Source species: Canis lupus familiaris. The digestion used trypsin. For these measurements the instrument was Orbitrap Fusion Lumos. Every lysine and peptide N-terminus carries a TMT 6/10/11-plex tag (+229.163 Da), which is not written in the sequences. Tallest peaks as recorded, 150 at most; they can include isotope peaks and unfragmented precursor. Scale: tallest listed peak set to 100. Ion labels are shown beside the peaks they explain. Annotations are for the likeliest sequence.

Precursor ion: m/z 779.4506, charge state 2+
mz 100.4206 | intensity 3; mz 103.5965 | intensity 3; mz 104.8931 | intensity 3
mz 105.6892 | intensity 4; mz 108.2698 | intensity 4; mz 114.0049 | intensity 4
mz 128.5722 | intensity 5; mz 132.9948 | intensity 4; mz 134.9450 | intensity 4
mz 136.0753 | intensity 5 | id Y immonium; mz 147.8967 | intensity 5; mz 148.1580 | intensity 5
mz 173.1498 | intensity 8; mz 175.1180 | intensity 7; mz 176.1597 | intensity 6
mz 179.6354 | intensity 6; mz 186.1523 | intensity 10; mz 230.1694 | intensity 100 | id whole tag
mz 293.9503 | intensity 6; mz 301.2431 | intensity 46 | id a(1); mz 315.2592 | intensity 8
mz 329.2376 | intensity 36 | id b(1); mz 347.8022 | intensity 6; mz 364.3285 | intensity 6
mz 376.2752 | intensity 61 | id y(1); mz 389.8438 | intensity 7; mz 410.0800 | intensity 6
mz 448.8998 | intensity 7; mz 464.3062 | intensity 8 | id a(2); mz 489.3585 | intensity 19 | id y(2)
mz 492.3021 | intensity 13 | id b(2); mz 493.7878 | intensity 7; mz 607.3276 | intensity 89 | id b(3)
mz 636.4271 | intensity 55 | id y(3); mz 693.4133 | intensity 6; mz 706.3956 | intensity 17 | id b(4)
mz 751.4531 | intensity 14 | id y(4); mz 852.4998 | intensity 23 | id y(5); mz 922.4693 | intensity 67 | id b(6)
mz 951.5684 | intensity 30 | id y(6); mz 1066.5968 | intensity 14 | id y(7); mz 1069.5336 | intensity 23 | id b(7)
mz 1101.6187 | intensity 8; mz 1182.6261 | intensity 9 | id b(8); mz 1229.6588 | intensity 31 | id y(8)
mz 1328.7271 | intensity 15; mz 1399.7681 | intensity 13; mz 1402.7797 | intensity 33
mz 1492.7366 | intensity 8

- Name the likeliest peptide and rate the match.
  - VYDVTDFLK (confidence 0.99)